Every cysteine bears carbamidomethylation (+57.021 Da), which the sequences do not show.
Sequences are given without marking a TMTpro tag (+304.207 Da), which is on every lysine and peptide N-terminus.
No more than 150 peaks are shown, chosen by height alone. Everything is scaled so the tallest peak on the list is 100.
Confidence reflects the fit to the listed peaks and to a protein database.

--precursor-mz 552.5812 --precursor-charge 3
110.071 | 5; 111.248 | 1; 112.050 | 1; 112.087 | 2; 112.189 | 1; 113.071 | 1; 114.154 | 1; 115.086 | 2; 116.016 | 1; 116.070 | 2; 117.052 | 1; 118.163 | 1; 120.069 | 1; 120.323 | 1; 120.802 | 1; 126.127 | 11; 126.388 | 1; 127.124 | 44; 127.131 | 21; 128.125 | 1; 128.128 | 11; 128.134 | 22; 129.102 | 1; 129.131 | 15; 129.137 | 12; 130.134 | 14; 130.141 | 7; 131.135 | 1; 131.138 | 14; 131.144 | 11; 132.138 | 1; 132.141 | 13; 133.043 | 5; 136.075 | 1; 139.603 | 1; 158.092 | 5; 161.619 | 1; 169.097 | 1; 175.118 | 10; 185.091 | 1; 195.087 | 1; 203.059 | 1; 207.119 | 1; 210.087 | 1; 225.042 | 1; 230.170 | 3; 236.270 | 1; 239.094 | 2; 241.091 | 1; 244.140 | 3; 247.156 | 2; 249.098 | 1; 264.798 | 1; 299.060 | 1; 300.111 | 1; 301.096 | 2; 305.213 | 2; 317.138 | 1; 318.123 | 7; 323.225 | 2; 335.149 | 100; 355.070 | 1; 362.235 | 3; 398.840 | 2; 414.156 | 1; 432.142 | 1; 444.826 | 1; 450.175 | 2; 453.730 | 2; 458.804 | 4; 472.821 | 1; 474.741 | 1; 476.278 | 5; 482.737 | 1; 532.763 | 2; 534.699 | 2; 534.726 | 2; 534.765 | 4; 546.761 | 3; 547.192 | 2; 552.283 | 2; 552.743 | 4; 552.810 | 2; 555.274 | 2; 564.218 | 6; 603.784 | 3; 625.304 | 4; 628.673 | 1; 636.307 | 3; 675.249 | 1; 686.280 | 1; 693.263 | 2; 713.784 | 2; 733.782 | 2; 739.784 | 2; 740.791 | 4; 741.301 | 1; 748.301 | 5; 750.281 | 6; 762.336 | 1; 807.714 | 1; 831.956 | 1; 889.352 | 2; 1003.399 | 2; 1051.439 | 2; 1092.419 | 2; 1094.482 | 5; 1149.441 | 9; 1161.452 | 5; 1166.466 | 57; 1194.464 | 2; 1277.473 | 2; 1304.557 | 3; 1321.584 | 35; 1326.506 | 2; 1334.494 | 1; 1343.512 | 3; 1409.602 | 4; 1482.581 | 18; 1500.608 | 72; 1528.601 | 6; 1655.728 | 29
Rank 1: GNCNRGENDCR
Chance of being right: 99%
PTMs: only the fixed ones
Formula: C55[13C]7H103N23[15N]2O24S2
Explained intensity: 59%
Bonds covered: 9 of 10
From protein: Muscleblind-like protein 1 (Mbnl1, Q9JKP5)
Precursor neutral mass: 1654.722 Da
Peak identities: y1 +R at 175.118; y2 +C at 335.149; y3 +D at 450.175; y4 +N at 564.218; y5 +E at 693.263; y6 +G at 750.281; b1 +G at 362.235; b2 +N at 476.278; b3 +C at 636.307; b5(2+) +NR at 453.730; b7(2+) +GE at 546.761; b8(2+) +N at 603.784; b9 +D at 1321.584; y1-17 at 158.092; y2-18 at 317.138; y2-17 at 318.123; y4-17 at 547.192; y5-18 at 675.249; y7-17 at 889.352; y8-17 at 1003.399; y10-17 at 1277.473; b9-17 at 1304.557; prec at 1655.728; imm R-17 at 112.087; imm C(cam) at 133.043; intact tag at 305.213; tag reporter at 126.127; tag reporter at 127.124; tag reporter at 127.131; tag reporter at 128.125; tag reporter at 128.128; tag reporter at 128.134; tag reporter at 129.131; tag reporter at 129.137; tag reporter at 130.134; tag reporter at 130.141; tag reporter at 131.135; tag reporter at 131.138; tag reporter at 131.144; tag reporter at 132.138; tag reporter at 132.141

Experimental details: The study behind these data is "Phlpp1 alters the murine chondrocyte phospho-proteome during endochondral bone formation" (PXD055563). Material from Mus musculus was analysed. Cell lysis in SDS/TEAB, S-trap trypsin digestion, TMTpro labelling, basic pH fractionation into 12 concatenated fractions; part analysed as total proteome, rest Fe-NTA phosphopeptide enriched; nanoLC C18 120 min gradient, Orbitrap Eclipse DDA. Sample conditions: material: chondrocytes; extract: total protein (unenriched); fraction: 11. Proteolysis: trypsin.